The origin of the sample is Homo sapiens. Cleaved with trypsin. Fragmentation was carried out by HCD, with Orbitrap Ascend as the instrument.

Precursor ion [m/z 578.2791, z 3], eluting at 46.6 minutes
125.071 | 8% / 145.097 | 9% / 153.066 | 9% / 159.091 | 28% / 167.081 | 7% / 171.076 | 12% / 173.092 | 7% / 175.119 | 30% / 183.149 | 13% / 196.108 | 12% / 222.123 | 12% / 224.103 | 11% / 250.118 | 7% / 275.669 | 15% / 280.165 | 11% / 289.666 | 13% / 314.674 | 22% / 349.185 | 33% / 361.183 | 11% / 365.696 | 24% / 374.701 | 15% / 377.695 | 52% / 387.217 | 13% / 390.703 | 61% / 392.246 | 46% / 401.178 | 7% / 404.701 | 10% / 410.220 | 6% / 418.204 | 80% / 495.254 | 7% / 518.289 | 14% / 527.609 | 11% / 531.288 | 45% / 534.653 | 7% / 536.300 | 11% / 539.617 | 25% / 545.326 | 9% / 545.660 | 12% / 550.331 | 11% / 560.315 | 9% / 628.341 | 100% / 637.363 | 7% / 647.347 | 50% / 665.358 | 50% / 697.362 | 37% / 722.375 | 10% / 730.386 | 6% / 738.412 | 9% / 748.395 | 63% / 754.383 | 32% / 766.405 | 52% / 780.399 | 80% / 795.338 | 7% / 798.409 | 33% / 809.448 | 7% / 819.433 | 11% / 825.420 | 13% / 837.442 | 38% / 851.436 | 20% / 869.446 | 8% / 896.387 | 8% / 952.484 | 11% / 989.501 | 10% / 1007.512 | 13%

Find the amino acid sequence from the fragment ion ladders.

Since the precursor at m/z 578.2791 has charge 3+, its neutral mass is 1731.815 Da.

y series read C-terminus first; origin at water plus a proton (19.018):
y1 175.119: +156.101 = R
y? 361.183: +186.064 = a gap consistent with W, or A + D, or E + G
y? 418.204: +57.021 = G
y? 531.288: +113.084 = L/I
y? 628.341: +97.053 = P
y? 795.338: +166.997 = S(+79.97)
y? 896.387: +101.049 = T
Beyond the last y ion, up to the whole peptide (MH+): 836.44 = an unread stretch

From the N-terminus, the b series, with one proton (1.007) as its origin:
b1 392.246: +391.239 = S with the terminal +304.21
b3 665.358: +273.112 = a gap consistent with C(+57.02) + L/I, or S + W
b4 766.405: +101.047 = T
b5 837.442: +71.037 = A

The steps fix [TMTpro]-S[gap 273.112]TATS[Phospho]PLG[gap 186.064]R, where a mass stands for residues that they leave open. L is written for L/I.

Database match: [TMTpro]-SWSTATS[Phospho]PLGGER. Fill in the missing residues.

273.112: WS, 273.111 by calculation
186.064: GE, 186.064 by calculation
The peptide's calculated mass is 1731.815 Da.

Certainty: firm
Ions assigned: 145.097 (internal TA-CO) | 159.091 (W immonium) | 173.092 (internal TA) | 175.119 (y1) | 314.674 (y6²⁺) | 349.185 (y7-H3PO4²⁺) | 361.183 (y3) | 392.246 (b1) | 401.178 (y4-NH3) | 418.204 (y4) | 531.288 (y5) | 550.331 (a2) | 560.315 (b2-H2O) | 628.341 (y6) | 637.363 (a3) | 647.347 (b3-H2O) | 665.358 (b3) | 697.362 (y7-H3PO4) | 738.412 (a4) | 748.395 (b4-H2O) | 766.405 (b4) | 795.338 (y7) | 798.409 (y8-H3PO4) | 809.448 (a5) | 819.433 (b5-H2O) | 837.442 (b5) | 869.446 (y9-H3PO4) | 896.387 (y8) | 1007.512 (b7-H3PO4)